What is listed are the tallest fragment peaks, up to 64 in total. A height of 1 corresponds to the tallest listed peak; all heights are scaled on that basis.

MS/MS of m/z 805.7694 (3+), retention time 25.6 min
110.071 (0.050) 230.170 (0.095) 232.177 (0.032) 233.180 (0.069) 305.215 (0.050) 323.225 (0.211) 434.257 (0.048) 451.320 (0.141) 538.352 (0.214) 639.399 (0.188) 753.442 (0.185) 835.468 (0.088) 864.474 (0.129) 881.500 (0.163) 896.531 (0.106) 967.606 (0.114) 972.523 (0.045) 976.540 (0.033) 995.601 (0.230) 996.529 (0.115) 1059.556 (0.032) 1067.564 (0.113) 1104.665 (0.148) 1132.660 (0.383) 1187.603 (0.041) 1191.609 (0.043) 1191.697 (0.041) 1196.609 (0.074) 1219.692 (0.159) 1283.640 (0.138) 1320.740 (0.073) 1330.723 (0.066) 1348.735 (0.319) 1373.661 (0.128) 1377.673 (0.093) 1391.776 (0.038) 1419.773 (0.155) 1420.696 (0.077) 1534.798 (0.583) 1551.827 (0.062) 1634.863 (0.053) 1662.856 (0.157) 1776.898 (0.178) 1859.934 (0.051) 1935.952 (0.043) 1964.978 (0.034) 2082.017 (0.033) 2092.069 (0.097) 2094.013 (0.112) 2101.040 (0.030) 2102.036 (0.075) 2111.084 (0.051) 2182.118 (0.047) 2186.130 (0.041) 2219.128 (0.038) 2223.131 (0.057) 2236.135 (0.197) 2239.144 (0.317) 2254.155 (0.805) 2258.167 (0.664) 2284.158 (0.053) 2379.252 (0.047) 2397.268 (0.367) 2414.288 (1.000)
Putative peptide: (tmtpro)-EELSTGGLC(cam)PLVESTSK(tmtpro) (prob. 0.90)
PTMs: a TMTpro tag on the N-terminus, carbamidomethylation on C9 and a TMTpro tag on K17
Theoretical neutral mass: 2414.2860 Da
Precursor mass error: +0.2 ppm
Share of listed intensity explained: 18%
Bonds covered: 5 of 16
Observed mass: 2414.286 Da
Fragment matches:
y1 451.32
y2 538.35
y3 639.40
y12 1551.83
b1 434.26
b14 1776.90
b16 1964.98
y10-H2O 1419.77
y12-NH3 1534.80
y13-H2O 1634.86
b15-H2O 1859.93
tag ion 305.22

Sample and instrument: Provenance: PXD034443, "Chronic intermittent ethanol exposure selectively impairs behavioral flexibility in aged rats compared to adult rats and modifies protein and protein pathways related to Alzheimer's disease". Biological source: Rattus norvegicus. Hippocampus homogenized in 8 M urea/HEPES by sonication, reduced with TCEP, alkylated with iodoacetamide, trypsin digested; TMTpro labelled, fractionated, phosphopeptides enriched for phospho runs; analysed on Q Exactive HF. Experimental condition: material: hippocampus; time: aged (70 weeks old at start); tmt mix: ethanol gavage and water gavage rats; fraction: 24. Digestion was done with trypsin. The peptides were measured on Q Exactive HF.